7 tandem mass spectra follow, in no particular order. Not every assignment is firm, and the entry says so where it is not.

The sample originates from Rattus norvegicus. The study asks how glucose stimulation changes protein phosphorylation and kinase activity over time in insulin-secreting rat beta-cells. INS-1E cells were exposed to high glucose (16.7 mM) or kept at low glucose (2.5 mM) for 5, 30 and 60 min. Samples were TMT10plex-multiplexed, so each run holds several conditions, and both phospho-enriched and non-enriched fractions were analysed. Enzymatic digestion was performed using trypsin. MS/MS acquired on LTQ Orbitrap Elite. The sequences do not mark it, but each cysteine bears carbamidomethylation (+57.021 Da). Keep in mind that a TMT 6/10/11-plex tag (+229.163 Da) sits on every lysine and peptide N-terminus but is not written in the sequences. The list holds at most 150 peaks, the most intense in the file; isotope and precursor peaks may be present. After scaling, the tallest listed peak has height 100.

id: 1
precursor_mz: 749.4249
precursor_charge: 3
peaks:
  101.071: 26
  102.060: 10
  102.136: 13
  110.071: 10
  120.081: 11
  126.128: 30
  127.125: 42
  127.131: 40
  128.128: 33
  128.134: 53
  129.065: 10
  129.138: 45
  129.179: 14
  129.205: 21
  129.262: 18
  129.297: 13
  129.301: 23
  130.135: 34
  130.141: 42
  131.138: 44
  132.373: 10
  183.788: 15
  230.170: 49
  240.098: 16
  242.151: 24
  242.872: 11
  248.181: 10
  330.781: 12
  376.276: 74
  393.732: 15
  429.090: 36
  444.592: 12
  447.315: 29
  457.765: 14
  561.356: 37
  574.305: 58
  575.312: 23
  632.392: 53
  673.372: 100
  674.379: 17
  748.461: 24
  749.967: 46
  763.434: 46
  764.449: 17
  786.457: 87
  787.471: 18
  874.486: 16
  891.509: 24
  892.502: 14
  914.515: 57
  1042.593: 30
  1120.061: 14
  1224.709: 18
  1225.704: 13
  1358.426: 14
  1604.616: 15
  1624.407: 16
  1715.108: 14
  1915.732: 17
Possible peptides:
1. QTDVLQQLSIQMANAK [near certain, 99%]
Precursor mass error: +1.0 ppm; Bond coverage: 9 of 15; Neutral mass: 2245.253 Da
What each peak is:
101.071  imm. Q
126.128  tag reporter
127.125  tag reporter
127.131  tag reporter
128.128  tag reporter
128.134  tag reporter
129.138  tag reporter
130.135  tag reporter
130.141  tag reporter
131.138  tag reporter
230.170  cleaved tag
242.151  LQ internal
376.276  y1
447.315  y2
561.356  y3
574.305  b3
575.312  b3 isotope
632.392  y4
673.372  b4
674.379  b4 isotope
763.434  y5
786.457  b5
914.515  b6

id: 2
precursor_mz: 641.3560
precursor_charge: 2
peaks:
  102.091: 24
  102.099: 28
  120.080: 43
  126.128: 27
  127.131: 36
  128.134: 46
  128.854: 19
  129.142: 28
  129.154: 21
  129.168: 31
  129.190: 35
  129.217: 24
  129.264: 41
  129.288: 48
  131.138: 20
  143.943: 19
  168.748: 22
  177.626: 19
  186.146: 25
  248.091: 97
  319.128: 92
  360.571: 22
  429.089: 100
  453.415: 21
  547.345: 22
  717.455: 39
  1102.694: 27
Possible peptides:
1. TSSATKDN [toss-up, 60%]
Neutral mass: 1280.697 Da
What each peak is:
126.128  tag reporter
127.131  tag reporter
128.134  tag reporter
129.142  tag reporter
131.138  tag reporter
248.091  y2

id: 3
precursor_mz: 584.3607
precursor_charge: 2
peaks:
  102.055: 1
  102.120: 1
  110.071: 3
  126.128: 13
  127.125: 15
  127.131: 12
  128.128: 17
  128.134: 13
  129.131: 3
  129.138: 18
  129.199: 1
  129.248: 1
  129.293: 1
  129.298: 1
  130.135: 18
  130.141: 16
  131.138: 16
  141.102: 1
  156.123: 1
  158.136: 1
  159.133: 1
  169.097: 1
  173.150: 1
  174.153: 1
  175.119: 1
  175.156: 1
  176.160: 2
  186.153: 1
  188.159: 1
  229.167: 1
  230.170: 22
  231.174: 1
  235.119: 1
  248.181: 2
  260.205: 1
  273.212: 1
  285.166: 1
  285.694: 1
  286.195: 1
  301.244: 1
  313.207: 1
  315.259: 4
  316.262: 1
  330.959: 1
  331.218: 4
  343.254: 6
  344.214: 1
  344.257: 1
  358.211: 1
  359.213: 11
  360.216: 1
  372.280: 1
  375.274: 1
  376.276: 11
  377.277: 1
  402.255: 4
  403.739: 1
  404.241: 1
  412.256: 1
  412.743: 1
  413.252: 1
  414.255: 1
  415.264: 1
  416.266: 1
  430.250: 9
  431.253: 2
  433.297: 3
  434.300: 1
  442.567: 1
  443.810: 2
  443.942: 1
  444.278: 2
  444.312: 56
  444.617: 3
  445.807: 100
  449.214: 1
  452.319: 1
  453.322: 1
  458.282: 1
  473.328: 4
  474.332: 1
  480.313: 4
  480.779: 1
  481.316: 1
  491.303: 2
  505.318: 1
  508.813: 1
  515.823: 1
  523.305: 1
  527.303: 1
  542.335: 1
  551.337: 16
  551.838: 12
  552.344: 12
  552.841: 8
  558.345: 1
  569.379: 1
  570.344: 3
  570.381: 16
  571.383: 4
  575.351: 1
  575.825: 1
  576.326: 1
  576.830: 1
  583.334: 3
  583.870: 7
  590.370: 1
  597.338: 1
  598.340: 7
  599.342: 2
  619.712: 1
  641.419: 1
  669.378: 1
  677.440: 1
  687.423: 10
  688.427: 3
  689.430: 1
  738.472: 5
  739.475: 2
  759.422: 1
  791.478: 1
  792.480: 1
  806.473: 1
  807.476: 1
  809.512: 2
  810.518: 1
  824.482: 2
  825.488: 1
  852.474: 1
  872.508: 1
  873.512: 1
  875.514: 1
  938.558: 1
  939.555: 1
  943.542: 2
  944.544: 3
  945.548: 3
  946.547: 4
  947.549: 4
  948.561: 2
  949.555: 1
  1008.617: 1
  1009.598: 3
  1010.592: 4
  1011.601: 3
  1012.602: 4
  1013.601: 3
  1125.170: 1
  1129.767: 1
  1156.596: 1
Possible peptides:
1. EAPAPPK [near certain, 99%]
Precursor mass error: +0.3 ppm; Bond coverage: 6 of 6; Neutral mass: 1166.707 Da
What each peak is:
102.055  imm. E
126.128  tag reporter
127.125  tag reporter
127.131  tag reporter
128.128  tag reporter
128.134  tag reporter
129.131  tag reporter
129.138  tag reporter
130.135  tag reporter
130.141  tag reporter
131.138  tag reporter
230.170  cleaved tag
231.174  cleaved tag isotope
331.218  a1
359.213  b1
360.216  b1 isotope
376.276  y1
377.277  y1 isotope
402.255  a2
430.250  b2
431.253  b2 isotope
473.328  y2
474.332  y2 isotope
527.303  b3
570.344  a4
570.381  y3
571.383  y3 isotope
575.351  p-18^2
598.340  b4
599.342  b4 isotope
641.419  y4
738.472  y5
739.475  y5 isotope
809.512  y6
810.518  y6 isotope

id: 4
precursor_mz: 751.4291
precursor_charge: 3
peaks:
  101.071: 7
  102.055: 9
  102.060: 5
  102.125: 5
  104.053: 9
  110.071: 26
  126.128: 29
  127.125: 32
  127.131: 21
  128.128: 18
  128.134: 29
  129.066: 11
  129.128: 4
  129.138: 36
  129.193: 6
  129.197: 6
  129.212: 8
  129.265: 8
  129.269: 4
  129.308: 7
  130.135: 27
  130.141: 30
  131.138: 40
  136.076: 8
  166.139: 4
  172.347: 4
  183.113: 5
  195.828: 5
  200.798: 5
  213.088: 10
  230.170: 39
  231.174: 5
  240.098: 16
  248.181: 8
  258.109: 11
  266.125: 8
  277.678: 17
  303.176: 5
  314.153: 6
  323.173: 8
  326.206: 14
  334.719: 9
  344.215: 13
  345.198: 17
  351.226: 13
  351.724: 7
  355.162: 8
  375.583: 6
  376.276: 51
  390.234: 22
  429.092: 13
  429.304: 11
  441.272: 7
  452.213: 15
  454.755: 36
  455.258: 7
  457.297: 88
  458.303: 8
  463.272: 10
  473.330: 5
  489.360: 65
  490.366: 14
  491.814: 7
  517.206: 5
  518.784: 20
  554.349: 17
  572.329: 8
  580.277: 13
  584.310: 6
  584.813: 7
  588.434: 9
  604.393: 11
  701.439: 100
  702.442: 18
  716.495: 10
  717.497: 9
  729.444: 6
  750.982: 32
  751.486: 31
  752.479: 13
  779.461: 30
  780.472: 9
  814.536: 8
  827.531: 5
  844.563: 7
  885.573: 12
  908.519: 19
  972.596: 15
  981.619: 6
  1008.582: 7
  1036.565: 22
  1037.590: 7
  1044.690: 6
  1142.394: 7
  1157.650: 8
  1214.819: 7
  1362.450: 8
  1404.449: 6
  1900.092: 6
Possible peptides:
1. NLPPQEQMISALPDIK [near certain, 99%]
Precursor mass error: +0.1 ppm; Bond coverage: 13 of 15; Neutral mass: 2251.265 Da
What each peak is:
101.071  imm. Q
102.055  imm. E
104.053  imm. M
126.128  tag reporter
127.125  tag reporter
127.131  tag reporter
128.128  tag reporter
128.134  tag reporter
129.128  tag reporter
129.138  tag reporter
130.135  tag reporter
130.141  tag reporter
131.138  tag reporter
213.088  PD internal
230.170  cleaved tag
231.174  cleaved tag isotope
240.098  QE-18 internal
258.109  QE internal
323.173  PPQ internal
344.215  b1
351.226  y4^2
351.724  y4^2 isotope
355.162  PQE internal
376.276  y1
429.304  a2
452.213  PPQE internal
457.297  b2
458.303  b2 isotope
489.360  y2
490.366  y2 isotope
517.206  QEQM internal
554.349  b3
580.277  PPQEQ internal
604.393  y3
701.439  y4
702.442  y4 isotope
779.461  b5
814.536  y5
885.573  y6
908.519  b6
972.596  y7
1036.565  b7

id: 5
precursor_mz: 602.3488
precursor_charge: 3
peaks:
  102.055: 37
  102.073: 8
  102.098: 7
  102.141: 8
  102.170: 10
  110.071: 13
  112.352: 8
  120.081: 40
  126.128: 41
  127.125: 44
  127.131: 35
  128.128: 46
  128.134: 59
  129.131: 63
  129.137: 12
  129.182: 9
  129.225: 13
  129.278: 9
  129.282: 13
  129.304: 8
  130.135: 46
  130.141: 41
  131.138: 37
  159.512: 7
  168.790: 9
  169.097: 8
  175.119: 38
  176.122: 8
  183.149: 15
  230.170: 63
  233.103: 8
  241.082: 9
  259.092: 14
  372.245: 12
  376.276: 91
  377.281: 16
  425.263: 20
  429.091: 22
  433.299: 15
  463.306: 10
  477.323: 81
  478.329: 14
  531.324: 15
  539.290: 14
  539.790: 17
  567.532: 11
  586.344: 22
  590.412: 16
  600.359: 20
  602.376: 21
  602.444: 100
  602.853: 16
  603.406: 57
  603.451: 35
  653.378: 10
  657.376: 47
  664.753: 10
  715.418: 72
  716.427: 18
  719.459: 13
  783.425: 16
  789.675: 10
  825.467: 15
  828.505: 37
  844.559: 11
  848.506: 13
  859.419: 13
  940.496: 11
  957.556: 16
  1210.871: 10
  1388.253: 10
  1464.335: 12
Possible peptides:
1. VGTDLLEEEITK [near certain, 99%]
Precursor mass error: +0.6 ppm; Bond coverage: 7 of 11; Neutral mass: 1804.025 Da
What each peak is:
102.055  imm. E
126.128  tag reporter
127.125  tag reporter
127.131  tag reporter
128.128  tag reporter
128.134  tag reporter
129.131  tag reporter
129.137  tag reporter
130.135  tag reporter
130.141  tag reporter
131.138  tag reporter
230.170  cleaved tag
376.276  y1
377.281  y1 isotope
477.323  y2
478.329  y2 isotope
590.412  y3
715.418  b5
716.427  b5 isotope
719.459  y4
828.505  b6
848.506  y5
957.556  b7

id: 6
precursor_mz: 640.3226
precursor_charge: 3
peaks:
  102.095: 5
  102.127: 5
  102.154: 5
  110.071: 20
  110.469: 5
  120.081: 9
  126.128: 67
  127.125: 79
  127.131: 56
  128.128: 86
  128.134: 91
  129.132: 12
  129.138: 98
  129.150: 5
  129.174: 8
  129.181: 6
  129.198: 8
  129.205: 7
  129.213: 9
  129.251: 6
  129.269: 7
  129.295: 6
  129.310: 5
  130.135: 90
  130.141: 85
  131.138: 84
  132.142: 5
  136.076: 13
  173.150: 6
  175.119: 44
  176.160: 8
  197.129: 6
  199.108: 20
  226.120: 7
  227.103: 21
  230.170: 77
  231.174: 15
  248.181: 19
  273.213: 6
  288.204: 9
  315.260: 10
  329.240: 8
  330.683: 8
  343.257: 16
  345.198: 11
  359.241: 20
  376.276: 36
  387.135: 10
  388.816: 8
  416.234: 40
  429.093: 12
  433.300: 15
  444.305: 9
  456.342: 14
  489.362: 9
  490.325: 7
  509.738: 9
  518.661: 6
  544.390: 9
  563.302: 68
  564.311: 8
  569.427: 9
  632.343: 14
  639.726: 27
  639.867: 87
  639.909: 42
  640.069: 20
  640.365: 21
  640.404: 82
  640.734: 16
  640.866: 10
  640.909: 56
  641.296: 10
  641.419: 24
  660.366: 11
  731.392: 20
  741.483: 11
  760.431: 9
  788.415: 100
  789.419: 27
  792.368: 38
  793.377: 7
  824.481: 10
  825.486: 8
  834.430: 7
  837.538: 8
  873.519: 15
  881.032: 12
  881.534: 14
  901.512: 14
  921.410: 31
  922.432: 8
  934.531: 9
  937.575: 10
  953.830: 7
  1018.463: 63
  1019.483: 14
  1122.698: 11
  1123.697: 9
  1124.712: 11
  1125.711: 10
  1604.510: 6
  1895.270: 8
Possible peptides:
1. ADFPAGIPECGTDALR [near certain, 99%]
Precursor mass error: +0.1 ppm; Bond coverage: 11 of 15; Neutral mass: 1917.946 Da
What each peak is:
120.081  imm. F
126.128  tag reporter
127.125  tag reporter
127.131  tag reporter
128.128  tag reporter
128.134  tag reporter
129.132  tag reporter
129.138  tag reporter
130.135  tag reporter
130.141  tag reporter
131.138  tag reporter
132.142  tag reporter isotope
175.119  y1
199.108  PE-28 internal
226.120  PAG internal
227.103  PE internal
230.170  cleaved tag
231.174  cleaved tag isotope
273.213  a1
288.204  y2
359.241  y3
387.135  PEC internal
416.234  b2
509.738  y9^2
563.302  b3
564.311  b3 isotope
632.343  y6
731.392  b5
788.415  b6
789.419  b6 isotope
792.368  y7
793.377  y7 isotope
921.410  y8
1018.463  y9

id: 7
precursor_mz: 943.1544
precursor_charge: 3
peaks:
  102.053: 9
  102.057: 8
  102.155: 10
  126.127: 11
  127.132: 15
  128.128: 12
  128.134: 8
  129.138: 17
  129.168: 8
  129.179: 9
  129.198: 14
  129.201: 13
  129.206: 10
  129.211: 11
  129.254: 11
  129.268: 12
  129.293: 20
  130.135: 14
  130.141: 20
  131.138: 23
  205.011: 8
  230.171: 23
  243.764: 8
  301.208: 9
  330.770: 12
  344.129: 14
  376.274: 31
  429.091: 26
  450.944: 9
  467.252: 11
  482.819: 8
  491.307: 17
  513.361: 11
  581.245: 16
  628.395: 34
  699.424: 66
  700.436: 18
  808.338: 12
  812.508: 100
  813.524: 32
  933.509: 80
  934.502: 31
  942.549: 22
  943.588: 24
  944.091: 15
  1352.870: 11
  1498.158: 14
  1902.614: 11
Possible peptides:
1. AIVDALPPPCESACALPMDVDK [very likely, 90%]
Precursor mass error: +1.5 ppm; Bond coverage: 8 of 21; Neutral mass: 2826.441 Da
What each peak is:
102.057  imm. E
126.127  tag reporter
127.132  tag reporter
128.128  tag reporter
128.134  tag reporter
129.138  tag reporter
130.135  tag reporter
130.141  tag reporter
131.138  tag reporter
230.171  cleaved tag
301.208  b1
344.129  PMD internal
376.274  y1
467.252  y6^2
491.307  y2
513.361  b3
628.395  b4
699.424  b5
812.508  b6